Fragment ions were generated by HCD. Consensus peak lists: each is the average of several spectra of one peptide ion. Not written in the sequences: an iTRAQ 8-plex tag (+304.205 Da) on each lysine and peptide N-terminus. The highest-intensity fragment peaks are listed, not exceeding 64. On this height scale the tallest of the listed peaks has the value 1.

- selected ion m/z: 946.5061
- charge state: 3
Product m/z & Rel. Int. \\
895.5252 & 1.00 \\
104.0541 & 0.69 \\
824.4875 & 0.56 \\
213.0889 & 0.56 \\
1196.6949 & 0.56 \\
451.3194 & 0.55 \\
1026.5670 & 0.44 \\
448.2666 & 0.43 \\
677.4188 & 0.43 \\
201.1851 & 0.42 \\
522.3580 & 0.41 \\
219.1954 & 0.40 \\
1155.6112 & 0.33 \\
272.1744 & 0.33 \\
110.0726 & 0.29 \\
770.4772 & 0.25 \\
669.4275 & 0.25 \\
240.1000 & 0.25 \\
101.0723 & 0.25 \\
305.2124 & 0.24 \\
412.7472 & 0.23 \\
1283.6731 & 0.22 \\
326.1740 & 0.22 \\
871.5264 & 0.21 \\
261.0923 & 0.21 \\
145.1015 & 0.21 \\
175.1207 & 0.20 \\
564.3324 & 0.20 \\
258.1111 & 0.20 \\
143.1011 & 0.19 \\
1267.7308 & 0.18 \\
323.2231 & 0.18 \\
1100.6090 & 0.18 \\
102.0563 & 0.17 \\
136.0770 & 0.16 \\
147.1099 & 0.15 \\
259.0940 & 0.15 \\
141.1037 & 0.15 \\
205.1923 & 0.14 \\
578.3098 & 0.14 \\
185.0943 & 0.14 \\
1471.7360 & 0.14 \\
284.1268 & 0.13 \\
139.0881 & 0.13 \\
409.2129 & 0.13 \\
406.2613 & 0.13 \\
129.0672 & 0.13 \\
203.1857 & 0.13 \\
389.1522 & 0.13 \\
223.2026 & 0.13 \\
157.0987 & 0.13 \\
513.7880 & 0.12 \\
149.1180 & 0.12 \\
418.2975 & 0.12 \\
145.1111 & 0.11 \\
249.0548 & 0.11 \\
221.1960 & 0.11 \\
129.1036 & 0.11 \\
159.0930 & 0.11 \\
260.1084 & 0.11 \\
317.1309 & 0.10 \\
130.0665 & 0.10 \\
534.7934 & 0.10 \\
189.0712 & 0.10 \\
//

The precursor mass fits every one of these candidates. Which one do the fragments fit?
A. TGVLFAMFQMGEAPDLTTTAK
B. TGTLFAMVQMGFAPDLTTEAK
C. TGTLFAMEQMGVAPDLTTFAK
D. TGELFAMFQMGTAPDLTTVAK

Best fit: C

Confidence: secure
Ions assigned: 101.07 imm Q, 102.06 imm E, 104.05 imm M, 129.10 int(GV-CO), 157.10 int(GV), 185.09 int(PD-CO), 189.07 int(MG), 213.09 int(PD), 240.10 int(EQ-H2O), 258.11 int(EQ), 260.11 int(QM), 261.09 int(ME), 284.13 int(APD), 305.21 cleaved tag, 317.13 int(QMG), 326.17 int(PDL), 389.15 int(MEQ), 406.26 b1, 451.32 y1, 522.36 y2, 564.33 b3, 669.43 y3, 677.42 b4, 770.48 y4, 824.49 b5, 871.53 y5, 895.53 b6, 1026.57 b7, 1155.61 b8, 1196.69 y8, 1267.73 y9, 1283.67 b9, 1471.74 b11